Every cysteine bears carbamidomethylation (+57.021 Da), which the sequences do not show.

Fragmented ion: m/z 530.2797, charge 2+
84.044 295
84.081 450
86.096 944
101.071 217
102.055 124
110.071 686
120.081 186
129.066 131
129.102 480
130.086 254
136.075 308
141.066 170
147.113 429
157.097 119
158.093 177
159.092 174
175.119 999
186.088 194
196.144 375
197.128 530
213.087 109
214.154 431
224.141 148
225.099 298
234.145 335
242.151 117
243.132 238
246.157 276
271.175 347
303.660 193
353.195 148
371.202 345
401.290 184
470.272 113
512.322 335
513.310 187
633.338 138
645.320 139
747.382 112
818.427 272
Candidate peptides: {"QLANYVHSK": "secure, 99%"}
Mods: none; Elemental formula: C47H74N14O14; Theoretical neutral mass: 1058.5509 Da; Matched intensity: 59%; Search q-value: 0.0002; Protein's organism: Homo sapiens
Annotation:
ion	m/z
imm Q-NH3	84.044
imm K-NH3	84.081
imm L/I	86.096
a1	101.071
imm H	110.071
y1-H2O	129.102
y1-NH3	130.086
imm Y	136.075
y1	147.113
int. AN-CO	158.093
int. AN	186.088
a2	214.154
b2-H2O	224.141
int. HS	225.099
y2	234.145
b2	242.151
y3-H2O	353.195
y3	371.202
y4	470.272
y5	633.338
y6	747.382
y7	818.427

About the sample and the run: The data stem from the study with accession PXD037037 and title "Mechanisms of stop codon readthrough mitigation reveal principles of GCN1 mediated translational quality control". The study's record names Caenorhabditis elegans and Homo sapiens. Enzymatic digestion was performed using trypsin. How were the spectra acquired? On Q Exactive HF, using HCD.